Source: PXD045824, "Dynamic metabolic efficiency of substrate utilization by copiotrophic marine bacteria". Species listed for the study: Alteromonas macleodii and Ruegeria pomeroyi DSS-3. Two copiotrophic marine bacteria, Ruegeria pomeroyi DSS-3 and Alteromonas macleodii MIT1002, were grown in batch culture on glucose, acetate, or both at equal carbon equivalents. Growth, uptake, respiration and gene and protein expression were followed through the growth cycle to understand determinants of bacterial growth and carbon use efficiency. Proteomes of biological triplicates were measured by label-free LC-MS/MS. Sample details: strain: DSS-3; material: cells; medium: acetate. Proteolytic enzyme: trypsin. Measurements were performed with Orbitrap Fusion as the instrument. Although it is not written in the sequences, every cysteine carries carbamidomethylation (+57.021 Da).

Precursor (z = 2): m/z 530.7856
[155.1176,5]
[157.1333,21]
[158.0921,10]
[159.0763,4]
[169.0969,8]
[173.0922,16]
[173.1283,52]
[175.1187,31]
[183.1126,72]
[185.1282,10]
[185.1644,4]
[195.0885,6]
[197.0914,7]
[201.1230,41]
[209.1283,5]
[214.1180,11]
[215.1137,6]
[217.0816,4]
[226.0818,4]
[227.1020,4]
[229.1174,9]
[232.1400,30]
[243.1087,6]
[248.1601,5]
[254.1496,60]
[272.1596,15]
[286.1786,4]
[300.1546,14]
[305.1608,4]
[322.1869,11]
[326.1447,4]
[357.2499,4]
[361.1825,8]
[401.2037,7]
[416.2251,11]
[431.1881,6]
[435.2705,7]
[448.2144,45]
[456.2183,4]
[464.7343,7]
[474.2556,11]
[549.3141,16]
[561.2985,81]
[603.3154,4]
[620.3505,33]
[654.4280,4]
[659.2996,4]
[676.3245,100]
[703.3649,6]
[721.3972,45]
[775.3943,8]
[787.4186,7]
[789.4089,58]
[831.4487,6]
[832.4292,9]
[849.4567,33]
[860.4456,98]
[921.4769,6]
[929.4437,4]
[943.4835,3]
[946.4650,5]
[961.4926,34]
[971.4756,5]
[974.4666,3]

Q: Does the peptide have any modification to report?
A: The answer is no.

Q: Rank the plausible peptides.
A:
* VTALDISEGR	almost certain, 99%

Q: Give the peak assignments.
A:
- internal-AL-CO, 157.1333
- y(1)-NH3, 158.0921
- internal-TA, 173.0922
- a(2), 173.1283
- y(1), 175.1187
- b(2)-H2O, 183.1126
- internal-AL, 185.1282
- b(2), 201.1230
- y(2)-NH3, 215.1137
- internal-SE, 217.0816
- internal-LD, 229.1174
- y(2), 232.1400
- b(3)-H2O, 254.1496
- b(3), 272.1596
- internal-ALD, 300.1546
- y(3), 361.1825
- internal-TALD, 401.2037
- y(4)-NH3, 431.1881
- y(4), 448.2144
- y(5), 561.2985
- y(6)-NH3, 659.2996
- y(6), 676.3245
- y(7), 789.4089
- y(8), 860.4456
- y(9)-H2O, 943.4835
- y(9), 961.4926

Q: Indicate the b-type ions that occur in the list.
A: b2 and b3.

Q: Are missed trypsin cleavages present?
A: No missed cleavages.

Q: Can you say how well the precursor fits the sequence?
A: Referenced to the computed m/z of 530.7853, the error is +0.6 ppm.

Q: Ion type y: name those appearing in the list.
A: y1, y2, y3, y4, y5, y6, y7, y8 and y9.